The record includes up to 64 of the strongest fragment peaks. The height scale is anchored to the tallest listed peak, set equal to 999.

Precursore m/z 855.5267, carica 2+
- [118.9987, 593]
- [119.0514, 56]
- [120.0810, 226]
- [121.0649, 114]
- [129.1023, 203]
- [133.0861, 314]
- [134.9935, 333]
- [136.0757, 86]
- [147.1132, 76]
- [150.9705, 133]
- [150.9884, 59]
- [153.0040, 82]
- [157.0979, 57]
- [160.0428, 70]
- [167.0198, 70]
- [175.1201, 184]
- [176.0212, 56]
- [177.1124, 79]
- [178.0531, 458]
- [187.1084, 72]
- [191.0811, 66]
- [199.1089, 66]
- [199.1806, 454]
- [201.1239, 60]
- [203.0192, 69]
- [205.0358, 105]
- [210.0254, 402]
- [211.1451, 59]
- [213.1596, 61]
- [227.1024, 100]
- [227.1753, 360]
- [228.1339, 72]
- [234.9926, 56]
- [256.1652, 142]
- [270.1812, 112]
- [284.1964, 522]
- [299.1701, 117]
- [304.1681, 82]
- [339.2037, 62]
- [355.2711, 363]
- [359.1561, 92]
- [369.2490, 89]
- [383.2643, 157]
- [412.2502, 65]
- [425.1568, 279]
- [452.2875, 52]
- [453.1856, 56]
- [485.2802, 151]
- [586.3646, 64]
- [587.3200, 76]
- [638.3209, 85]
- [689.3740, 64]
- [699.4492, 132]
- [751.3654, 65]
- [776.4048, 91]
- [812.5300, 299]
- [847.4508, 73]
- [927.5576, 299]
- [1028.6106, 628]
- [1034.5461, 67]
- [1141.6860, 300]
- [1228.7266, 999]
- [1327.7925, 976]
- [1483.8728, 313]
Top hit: LIGVVSLTDIINLLAR
Est. probability: 99%
Modified residues: none; Theoretical neutral mass: 1709.0451 Da; Error: -3.7 ppm; Backbone bonds with an ion: 11 of 15; From protein: Protein SDS24 (SDS24, P38314); Protein's organism: Saccharomyces cerevisiae; Neutral mass: 1709.039 Da; Order not fixed by the main ion series: N12-A15
Ions assigned: 1228.73 (y11); 1327.79 (y12); 1028.61 (y9); 284.20 (b3); 199.18 (a2); 355.27 (a4); 227.18 (b2); 1483.87 (y14); 1141.69 (y10); 927.56 (y8); 812.53 (y7); 129.10 (internal-GV-CO); 175.12 (y1); 383.26 (b4); 256.17 (internal-GVV); 699.45 (y6); 270.18 (internal-IGV); 369.25 (internal-IGVV); 187.11 (internal-VS); 228.13 (internal-IN); 586.36 (y5); 201.12 (internal-SL); 157.10 (internal-GV)

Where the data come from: The study's record names Chlamydomonas reinhardtii and Saccharomyces cerevisiae. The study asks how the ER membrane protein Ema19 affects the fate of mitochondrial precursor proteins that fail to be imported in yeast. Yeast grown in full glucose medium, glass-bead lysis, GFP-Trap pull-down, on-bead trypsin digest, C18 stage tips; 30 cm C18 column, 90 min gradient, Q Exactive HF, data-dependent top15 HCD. Recorded for this sample: material: cell lysate; medium: full medium with 2% glucose; extract: GFP-Trap co-immunoprecipitation, on-bead tryptic digest. Digestion protease: trypsin. Data acquired on Q Exactive HF. Note that fragments of known charge are reported as if singly charged.